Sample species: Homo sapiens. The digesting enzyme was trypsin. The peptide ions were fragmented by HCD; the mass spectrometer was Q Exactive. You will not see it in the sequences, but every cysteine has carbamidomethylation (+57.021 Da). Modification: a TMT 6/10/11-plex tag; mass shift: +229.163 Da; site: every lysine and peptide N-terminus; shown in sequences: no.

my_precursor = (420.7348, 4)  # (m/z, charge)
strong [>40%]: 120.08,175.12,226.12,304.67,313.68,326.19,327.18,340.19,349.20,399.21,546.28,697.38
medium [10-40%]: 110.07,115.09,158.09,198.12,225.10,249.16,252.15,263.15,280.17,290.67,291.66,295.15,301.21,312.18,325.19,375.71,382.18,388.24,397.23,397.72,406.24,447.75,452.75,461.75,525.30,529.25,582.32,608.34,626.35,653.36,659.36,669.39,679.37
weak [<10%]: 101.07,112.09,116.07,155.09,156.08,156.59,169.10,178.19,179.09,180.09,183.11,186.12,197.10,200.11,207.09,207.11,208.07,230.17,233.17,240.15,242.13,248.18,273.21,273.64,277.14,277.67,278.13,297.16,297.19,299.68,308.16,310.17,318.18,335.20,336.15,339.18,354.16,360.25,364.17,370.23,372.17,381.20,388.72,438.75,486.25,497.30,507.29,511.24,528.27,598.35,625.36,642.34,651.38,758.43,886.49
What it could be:
1. ASHTAPQVLFSHR, probability 99%
Modified residues: only the fixed ones | Error: -0.3 ppm | Matched intensity: 72% | Cleavages seen: 12 of 12 | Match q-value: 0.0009 | From protein: Actin-related protein 2/3 complex subunit 2 (ARPC2, O15144) | Position in protein: 191-203 | Neutral mass: 1678.910 Da | Order taken from the database: none
Assignments:
304.67 b4-H2O^2
546.28 y4
340.19 b5-H2O^2
697.38 b5
349.20 b5^2
226.12 int PQ
175.12 y1
399.21 y3
313.68 b4^2
120.08 imm F
110.07 imm H
626.35 b4
461.75 b7^2
525.30 b3
263.15 b3^2
659.36 y5
225.10 int SH
388.24 b2
295.15 y2-NH3
679.37 b5-H2O
397.72 b6^2
198.12 int PQ-CO
312.18 y2
382.18 y3-NH3
158.09 y1-NH3
452.75 b7-H2O^2
529.25 y4-NH3
669.39 a5
325.19 int PQV
301.21 b1
608.34 b4-H2O
497.30 a3
528.27 y4-H2O
758.43 y6
354.16 int FSH-H2O
230.17 tag ion
598.35 a4
388.72 b6-H2O^2
101.07 imm Q
372.17 int FSH
360.25 a2
197.10 int SH-CO
207.09 int SH-H2O
273.64 y4^2
297.16 int APQ
642.34 y5-NH3
273.21 a1
156.59 y2^2
370.23 b2-H2O
381.20 y3-H2O
886.49 y7
169.10 int AP
200.11 y3^2
112.09 imm R-NH3
507.29 b3-H2O